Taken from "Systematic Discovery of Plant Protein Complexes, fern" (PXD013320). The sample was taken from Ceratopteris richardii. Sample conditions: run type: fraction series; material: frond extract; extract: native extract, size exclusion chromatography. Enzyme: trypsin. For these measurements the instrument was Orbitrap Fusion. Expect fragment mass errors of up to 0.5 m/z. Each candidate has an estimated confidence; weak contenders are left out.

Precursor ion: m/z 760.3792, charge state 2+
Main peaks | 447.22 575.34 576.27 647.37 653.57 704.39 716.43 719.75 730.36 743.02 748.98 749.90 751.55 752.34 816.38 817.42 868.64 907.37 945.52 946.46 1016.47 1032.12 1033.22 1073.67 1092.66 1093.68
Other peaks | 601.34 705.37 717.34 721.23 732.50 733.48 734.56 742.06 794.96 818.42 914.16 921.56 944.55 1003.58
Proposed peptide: GEQLFQLQEGQSR
Probability correct: 99%
Other possibilities: none close
Chemical formula: C64H102N20O23; Calculated monoisotopic mass: 1518.7427 Da; Matched intensity: 42%; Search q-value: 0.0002; Protein: AB hydrolase-1 domain-containing protein (KP509_23G001100, A0A8T2RWM2)
Fragment assignments:
  447.22 y_4
  576.27 y_5
  704.39 y_6
  817.42 y_7
  945.52 y_8
  1092.66 y_9
  575.34 b_5
  816.38 b_7
  944.55 b_8
  1073.67 b_9
  751.55 precursor-H2O(2+)
  705.37 y_6 M+1
  818.42 y_7 M+1
  946.46 y_8 M+1